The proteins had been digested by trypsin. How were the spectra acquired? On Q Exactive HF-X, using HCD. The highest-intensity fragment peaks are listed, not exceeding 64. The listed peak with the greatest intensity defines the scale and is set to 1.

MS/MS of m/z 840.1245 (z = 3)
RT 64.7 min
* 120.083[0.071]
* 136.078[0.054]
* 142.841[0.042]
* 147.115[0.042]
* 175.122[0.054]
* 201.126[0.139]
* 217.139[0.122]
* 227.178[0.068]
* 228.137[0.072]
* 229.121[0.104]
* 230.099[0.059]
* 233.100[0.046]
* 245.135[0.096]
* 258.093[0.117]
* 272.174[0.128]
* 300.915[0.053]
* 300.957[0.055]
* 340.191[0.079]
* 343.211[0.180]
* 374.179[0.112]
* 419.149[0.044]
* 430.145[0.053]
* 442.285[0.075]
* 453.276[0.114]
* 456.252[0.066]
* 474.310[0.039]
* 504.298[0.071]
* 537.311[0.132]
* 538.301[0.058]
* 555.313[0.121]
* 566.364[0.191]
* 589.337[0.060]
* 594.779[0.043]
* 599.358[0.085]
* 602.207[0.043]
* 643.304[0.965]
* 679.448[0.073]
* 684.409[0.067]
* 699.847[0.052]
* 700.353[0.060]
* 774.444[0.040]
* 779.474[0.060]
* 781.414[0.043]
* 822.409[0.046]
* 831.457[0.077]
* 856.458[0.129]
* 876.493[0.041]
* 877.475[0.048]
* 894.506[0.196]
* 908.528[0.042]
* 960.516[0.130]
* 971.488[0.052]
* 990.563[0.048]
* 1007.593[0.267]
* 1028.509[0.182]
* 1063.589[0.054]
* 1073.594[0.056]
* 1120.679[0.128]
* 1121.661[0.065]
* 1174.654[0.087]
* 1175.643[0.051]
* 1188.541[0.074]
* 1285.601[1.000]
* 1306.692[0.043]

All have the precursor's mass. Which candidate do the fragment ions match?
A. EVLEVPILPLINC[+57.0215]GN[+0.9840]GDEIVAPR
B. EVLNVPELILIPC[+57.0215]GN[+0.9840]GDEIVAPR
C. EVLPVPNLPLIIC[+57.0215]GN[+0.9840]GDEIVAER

B

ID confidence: high, 99%
Fragment annotation: {"y1": 175.122, "a2": 201.126, "int(LI)": 227.178, "int(LN)": 228.137, "b2": 229.121, "int(PC[+57.0215]-CO)": 230.099, "int(PC[+57.0215])": 258.093, "y2": 272.174, "int(PEL)": 340.191, "y3": 343.211, "int(PC[+57.0215]GN[+0.9840])": 430.145, "y4": 442.285, "int(PELI)": 453.276, "b4": 456.252, "b5-H2O": 537.311, "b5-NH3": 538.301, "b5": 555.313, "int(PELIL)": 566.364, "y11++": 594.779, "y12++": 643.304, "int(PELILI)": 679.448, "y6": 684.409, "y13++": 699.847, "y13++ M+1": 700.353, "b7": 781.414, "y8": 856.458, "b8-H2O": 876.493, "b8-NH3": 877.475, "b8": 894.506, "y9": 971.488, "b9-NH3": 990.563, "b9": 1007.593, "y10": 1028.509, "b10": 1120.679, "y11": 1188.541, "y12": 1285.601}